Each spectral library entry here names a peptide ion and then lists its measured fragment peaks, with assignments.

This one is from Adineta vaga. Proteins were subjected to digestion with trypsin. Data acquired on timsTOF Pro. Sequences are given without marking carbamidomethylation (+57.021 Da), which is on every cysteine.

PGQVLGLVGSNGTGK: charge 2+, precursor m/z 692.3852
255.144:114 a3
283.141:477 b3
285.156:33 internal-GQV
305.179:35 y3
354.215:220 a4
362.207:60 y4
381.216:22
382.210:491 b4
383.266:32 internal-VLGL
384.202:25
396.227:40
411.188:50
450.273:82
459.218:24 y5-NH3
467.299:210 a5
474.198:25
476.248:116 y5
477.279:24 b5-H2O
478.269:79 b5-NH3
483.264:24
495.294:305 b5
510.313:20
524.324:75
535.290:75 b6-NH3
552.317:210 b6
563.276:110 y6
584.274:26
585.265:31
602.289:64 y7-H2O
603.268:45
606.346:44 y13-H2O²⁺
615.844:20
620.301:616 y7
621.267:20
622.316:30
637.404:114 a7
648.377:66 b7-NH3
665.398:203 b7
668.338:23
674.376:20
674.872:38
683.381:92 prec-H2O²⁺
683.875:209 prec-NH3²⁺
701.360:35 y8-H2O
702.350:70 y8-NH3
713.355:29
719.369:505 y8
729.356:26
736.477:22 a8
764.465:253 b8
781.430:24
832.453:290 y9
860.360:81
871.459:38 y10-H2O
872.448:87 y10-NH3
889.474:999 y10
985.541:36 y11-NH3
1002.555:653 y11
1003.528:21
1101.626:181 y12
1180.635:22 b13
1181.622:21
1229.687:36 y13
1286.714:61 y14
Certainty: confident, 99%